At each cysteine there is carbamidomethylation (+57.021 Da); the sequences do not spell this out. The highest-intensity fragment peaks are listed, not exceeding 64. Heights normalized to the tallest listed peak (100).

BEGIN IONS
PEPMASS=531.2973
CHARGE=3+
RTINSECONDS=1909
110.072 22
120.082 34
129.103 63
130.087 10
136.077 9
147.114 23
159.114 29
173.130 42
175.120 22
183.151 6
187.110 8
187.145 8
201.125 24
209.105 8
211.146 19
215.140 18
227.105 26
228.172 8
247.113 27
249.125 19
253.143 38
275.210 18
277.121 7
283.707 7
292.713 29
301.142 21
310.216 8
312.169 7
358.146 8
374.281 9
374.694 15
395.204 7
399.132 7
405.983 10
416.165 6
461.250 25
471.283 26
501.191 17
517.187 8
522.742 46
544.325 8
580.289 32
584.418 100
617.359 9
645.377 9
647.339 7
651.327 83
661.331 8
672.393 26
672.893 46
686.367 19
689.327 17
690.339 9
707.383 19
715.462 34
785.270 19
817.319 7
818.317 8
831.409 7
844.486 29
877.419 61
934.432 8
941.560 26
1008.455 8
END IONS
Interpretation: SVAHGQAPEMPLVKK 99%
Elemental formula: C70H118N20O20S
Theoretical neutral mass: 1590.8552 Da
Mass error: +9.3 ppm
Share of listed intensity explained: 51%
Cleavages seen: 10 of 14
Protein match: Lysine-rich nucleolar protein 1 (KNOP1, Q1ED39)
Organism: Homo sapiens
Labelled peaks:
- 110.07: H immonium
- 129.10: y1-H2O
- 130.09: y1-NH3
- 147.11: y1
- 159.11: a2
- 183.15: internal PL-CO
- 187.11: b2
- 209.11: internal AH
- 211.15: internal PL
- 227.11: internal PE
- 228.17: internal VK
- 275.21: y2
- 292.71: y5++
- 310.22: internal PLV
- 358.15: internal PEM
- 374.28: y3
- 374.69: b8++
- 395.20: b4
- 471.28: y8++
- 580.29: b6
- 584.42: y5
- 651.33: b7
- 715.46: y6
- 877.42: b9
- 941.56: y8
- 1008.46: b10

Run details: The sample was sourced from Homo sapiens. For digestion, trypsin was used. Fragmentation = HCD.